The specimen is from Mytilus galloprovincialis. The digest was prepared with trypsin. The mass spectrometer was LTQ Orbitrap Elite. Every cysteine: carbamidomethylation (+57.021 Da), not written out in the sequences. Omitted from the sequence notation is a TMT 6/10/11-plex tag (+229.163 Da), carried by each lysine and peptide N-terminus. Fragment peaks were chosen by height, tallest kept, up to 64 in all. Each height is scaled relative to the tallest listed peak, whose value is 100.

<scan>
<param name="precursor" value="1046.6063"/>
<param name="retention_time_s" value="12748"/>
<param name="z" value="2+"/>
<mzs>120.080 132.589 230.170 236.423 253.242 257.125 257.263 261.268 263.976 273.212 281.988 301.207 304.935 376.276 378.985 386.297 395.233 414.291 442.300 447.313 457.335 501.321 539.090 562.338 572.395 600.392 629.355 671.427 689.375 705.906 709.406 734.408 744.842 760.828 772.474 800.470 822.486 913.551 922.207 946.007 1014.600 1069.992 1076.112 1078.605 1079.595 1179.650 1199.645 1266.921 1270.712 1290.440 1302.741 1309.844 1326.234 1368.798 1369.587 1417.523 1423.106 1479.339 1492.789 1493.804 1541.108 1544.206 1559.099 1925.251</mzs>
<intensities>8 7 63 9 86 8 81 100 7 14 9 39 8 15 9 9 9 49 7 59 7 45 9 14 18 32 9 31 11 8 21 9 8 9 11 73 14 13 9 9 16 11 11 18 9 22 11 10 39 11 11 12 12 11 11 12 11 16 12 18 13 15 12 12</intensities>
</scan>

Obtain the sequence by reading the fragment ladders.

The neutral mass is 2091.198 Da for the 2+ precursor at m/z 1046.6063.

Starting from water plus a proton (19.018), the y series reads from the C-terminus:
y1 376.276: +357.258 = K(+229.16)
y2 447.313: +71.037 = A
y3 562.338: +115.025 = D
y4 709.406: +147.068 = F
y5 822.486: +113.080 = L/I
y7 1078.605: +256.119 = a mass that would fit Q + Q
y8 1179.650: +101.045 = T
Subtract the last y ion from the whole peptide (MH+): 912.56 = unidentified residues

The b ladder begins at 1.007 (a proton) and is read from the N-terminus:
b1 301.207: +300.200 = A with the terminal +229.16
b2 414.291: +113.084 = L/I
b3 501.321: +87.030 = S
b4 600.392: +99.071 = V
b5 671.427: +71.035 = A
b6 800.470: +129.043 = E
b7 913.551: +113.081 = L/I
b8 1014.600: +101.049 = T
b10 1270.712: +256.112 = a mass that would fit Q + Q

The steps fix ALSVAELT(256.112 Da)LFDAK, where a mass stands for residues that they leave open. Leu and Ile weigh the same, so both are written L.

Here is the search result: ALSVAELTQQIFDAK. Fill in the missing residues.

QQ accounts for the 256.112 gap (calc. 256.117).
The whole peptide comes to 2091.198 Da, against 2091.198 measured.

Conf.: 99%
Ions assigned: 376.276 -> y1; 447.313 -> y2; 562.338 -> y3; 709.406 -> y4; 822.486 -> y5; 1078.605 -> y7; 1179.650 -> y8; 301.207 -> b1; 414.291 -> b2; 501.321 -> b3; 600.392 -> b4; 671.427 -> b5; 800.470 -> b6; 913.551 -> b7; 1014.600 -> b8; 1270.712 -> b10; 273.212 -> a1; 386.297 -> a2; 572.395 -> a4; 772.474 -> a6; 257.125 -> internal-QQ; 120.080 -> imm F; 230.170 -> cleaved tag